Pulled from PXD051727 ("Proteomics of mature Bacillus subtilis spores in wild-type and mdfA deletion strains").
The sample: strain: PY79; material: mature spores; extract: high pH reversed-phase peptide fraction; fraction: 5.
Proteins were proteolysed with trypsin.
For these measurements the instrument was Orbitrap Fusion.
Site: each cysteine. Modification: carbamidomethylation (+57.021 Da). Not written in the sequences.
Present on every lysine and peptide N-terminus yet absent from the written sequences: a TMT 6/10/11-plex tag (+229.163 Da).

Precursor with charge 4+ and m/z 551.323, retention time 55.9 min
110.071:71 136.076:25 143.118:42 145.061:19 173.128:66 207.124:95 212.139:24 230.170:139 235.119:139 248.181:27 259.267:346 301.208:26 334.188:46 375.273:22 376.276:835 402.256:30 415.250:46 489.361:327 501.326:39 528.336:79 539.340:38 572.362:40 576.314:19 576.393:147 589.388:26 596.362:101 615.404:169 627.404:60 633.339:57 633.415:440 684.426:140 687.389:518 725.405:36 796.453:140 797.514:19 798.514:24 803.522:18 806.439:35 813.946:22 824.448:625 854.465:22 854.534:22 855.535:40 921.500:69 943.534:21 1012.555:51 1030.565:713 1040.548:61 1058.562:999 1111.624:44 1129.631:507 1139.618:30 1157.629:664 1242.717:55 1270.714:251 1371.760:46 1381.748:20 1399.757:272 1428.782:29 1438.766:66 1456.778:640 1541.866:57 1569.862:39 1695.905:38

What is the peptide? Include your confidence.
{"ATVADHPHVLEGIGSLK": 0.99}

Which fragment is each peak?
- y1, 376.276
- y2, 489.361
- y3, 576.393
- y4, 633.415
- y6, 803.522
- b1, 301.208
- b2, 402.256
- b3, 501.326
- b4, 572.362
- b5, 687.389
- b6, 824.448
- b7, 921.500
- b8, 1058.562
- b9, 1157.629
- b10, 1270.714
- b11, 1399.757
- b12, 1456.778
- b13, 1569.862
- b14 2+, 813.946
- y4-H2O, 615.404
- b6-H2O, 806.439
- b8-H2O, 1040.548
- b9-H2O, 1139.618
- b11-H2O, 1381.748
- b12-H2O, 1438.766
- b15-H2O, 1695.905
- a6, 796.453
- a8, 1030.565
- a9, 1129.631
- a10, 1242.717
- a11, 1371.760
- a12, 1428.782
- a13, 1541.866
- GS internal, 145.061
- HP-CO internal, 207.124
- HP internal, 235.119
- PHV internal, 334.188
- PHVLE internal, 576.314
- PHVLEG internal, 633.339
- imm(H), 110.071
- tag ion, 230.170

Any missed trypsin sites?
No, none.

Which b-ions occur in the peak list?
b1, b2, b3, b4, b5, b6, b7, b8, b9, b10, b11, b12, b13 and b14.

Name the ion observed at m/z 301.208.
m/z 301.208 is identified as b1, representing the first residue (A), charge 1+.

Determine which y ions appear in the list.
y1, y2, y3, y4 and y6.